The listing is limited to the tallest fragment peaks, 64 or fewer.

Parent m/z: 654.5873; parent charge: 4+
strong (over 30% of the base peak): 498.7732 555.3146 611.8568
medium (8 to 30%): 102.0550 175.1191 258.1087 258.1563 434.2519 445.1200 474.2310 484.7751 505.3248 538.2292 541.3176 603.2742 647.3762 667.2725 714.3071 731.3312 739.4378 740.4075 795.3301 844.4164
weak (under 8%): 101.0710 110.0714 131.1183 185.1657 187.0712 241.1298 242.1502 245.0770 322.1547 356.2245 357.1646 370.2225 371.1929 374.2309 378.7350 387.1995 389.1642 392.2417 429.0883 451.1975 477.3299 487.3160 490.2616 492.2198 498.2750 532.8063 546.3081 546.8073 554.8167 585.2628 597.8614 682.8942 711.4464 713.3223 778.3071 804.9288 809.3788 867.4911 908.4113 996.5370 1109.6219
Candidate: [+304.2054]-SLPHQEILAADEVLQESEM[+15.9949]R (confidence 0.99)
Theoretical neutral mass: 2614.3215 Da
Precursor mass error: -0.6 ppm
Share of listed intensity explained: 83%
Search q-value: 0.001
Measured neutral mass: 2614.320 Da
Order taken from the database: P3-H4
Interpreted peaks:
Imm-Q: 101.0710
Imm-E: 102.0550
Imm-H: 110.0714
y1: 175.1191
int AD: 187.0712
int LQ: 242.1502
int DE: 245.0770
int QE: 258.1087
y2-CH4SO: 258.1563
y2: 322.1547
b4++: 370.2225
int QEI: 371.1929
y3-CH4SO: 387.1995
y6-H2O++: 389.1642
b1: 392.2417
b5++: 434.2519
y3: 451.1975
y4-CH4SO: 474.2310
a2: 477.3299
b2-H2O: 487.3160
b6-NH3++: 490.2616
int PHQE: 492.2198
b6++: 498.7732
b2: 505.3248
y4: 538.2292
b7-H2O++: 546.3081
b7-NH3++: 546.8073
b7++: 555.3146
y5-CH4SO: 603.2742
b8++: 611.8568
b9++: 647.3762
y5: 667.2725
b10++: 682.8942
a4: 711.4464
y6-CH4SO: 731.3312
b4: 739.4378
b11++: 740.4075
y6-NH3: 778.3071
y6: 795.3301
b12++: 804.9288
y7-CH4SO: 844.4164
b5: 867.4911
y7: 908.4113
b6: 996.5370
b7: 1109.6219

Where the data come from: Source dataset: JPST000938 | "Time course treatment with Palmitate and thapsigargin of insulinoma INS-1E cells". Sample source (organism): Rattus rattus. Experimental condition: material: INS-1E insulinoma cells; strain: INS-1E. The proteins underwent trypsin digestion. Instrument used: LTQ Orbitrap Velos. Fragmentation used: HCD.